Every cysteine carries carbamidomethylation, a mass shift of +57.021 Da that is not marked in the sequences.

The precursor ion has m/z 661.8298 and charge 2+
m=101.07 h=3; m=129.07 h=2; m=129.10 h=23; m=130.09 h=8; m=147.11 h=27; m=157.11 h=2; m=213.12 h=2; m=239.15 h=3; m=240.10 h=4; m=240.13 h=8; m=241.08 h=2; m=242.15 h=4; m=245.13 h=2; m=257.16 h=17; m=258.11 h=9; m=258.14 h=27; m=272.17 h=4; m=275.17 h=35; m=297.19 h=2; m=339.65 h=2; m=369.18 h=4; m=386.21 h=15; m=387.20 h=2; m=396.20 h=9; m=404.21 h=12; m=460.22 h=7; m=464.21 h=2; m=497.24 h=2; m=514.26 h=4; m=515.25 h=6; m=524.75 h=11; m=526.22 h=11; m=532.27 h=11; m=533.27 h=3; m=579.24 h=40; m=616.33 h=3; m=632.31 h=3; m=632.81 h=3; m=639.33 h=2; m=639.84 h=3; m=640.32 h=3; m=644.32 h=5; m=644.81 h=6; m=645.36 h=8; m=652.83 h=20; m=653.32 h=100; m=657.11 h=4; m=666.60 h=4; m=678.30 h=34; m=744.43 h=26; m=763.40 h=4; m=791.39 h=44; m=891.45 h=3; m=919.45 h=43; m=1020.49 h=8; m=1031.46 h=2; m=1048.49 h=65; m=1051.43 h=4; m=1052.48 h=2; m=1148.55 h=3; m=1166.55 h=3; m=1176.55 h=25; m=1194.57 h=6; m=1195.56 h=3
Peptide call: RFCDVLQEQK - secure, 99%
Chemical formula: C56H91N17O18S; Theoretical neutral mass: 1321.6449 Da; Mass error: +0.1 ppm; Explained intensity: 87%; Precursor neutral mass: 1321.645 Da
Fragment ions:
653.32 p-NH3++
1048.49 b8
791.39 b6
919.45 b7
579.24 b4
275.17 y2
678.30 b5
147.11 y1
258.14 y2-NH3
744.43 y6
1176.55 b9
129.10 y1-H2O
652.83 p-H2O++
257.16 y2-H2O
386.21 y3-H2O
404.21 y3
524.75 b8++
532.27 y4
396.20 b6++
258.11 internal QE
130.09 y1-NH3
645.36 y5
1020.49 a8
460.22 b7++
515.25 y4-NH3
514.26 y4-H2O
763.40 a6
242.15 internal LQ
240.10 internal QE-H2O
891.45 a7
101.07 imm. Q
1148.55 y9-H2O
1166.55 y9
1031.46 b8-NH3
339.65 b5++
464.21 b3

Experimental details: Recorded for this sample: run type: standard. These are HCD spectra. Source: synthetic peptides.